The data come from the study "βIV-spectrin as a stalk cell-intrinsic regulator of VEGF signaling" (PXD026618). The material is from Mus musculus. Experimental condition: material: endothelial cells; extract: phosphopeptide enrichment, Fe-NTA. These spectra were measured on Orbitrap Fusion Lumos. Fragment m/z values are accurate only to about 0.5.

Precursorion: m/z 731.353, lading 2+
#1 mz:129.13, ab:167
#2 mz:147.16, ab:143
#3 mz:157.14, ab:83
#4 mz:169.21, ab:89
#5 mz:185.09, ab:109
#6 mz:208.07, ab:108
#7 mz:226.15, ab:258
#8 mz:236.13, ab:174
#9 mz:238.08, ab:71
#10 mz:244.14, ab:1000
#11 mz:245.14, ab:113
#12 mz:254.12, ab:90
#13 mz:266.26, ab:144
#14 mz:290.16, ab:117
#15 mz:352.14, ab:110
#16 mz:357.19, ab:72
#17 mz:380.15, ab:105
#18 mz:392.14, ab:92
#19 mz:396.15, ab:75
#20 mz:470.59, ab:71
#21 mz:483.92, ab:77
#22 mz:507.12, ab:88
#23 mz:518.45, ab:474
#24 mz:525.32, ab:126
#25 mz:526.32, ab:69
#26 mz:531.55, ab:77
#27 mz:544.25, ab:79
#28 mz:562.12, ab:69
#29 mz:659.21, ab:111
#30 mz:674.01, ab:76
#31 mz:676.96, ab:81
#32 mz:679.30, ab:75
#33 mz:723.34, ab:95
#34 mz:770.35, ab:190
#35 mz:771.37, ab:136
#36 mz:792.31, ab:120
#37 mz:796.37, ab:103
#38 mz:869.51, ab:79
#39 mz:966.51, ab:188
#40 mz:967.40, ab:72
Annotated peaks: 129.13: y1-H2O, 147.16: y1, 226.15: y2-H2O, 244.14: y2, 357.19: y3, 483.92: y10(2+), 518.45: y11-H3PO4(2+), 525.32: y5, 659.21: y13(2+), 770.35: y8, 869.51: y9, 966.51: y10, 967.40: y10 M+1
Top hit: GSPSS(+79.97)PVGSTPAIPK [0.70]; GSPS(+79.97)SPVGSTPAIPK [0.20]; GS(+79.97)PSSPVGSTPAIPK [0.10]
From protein: Zinc finger protein 532 (Znf532, Q6NXK2)
Residues: 345-359
Organism: Mus musculus
Neutral mass: 1460.691 Da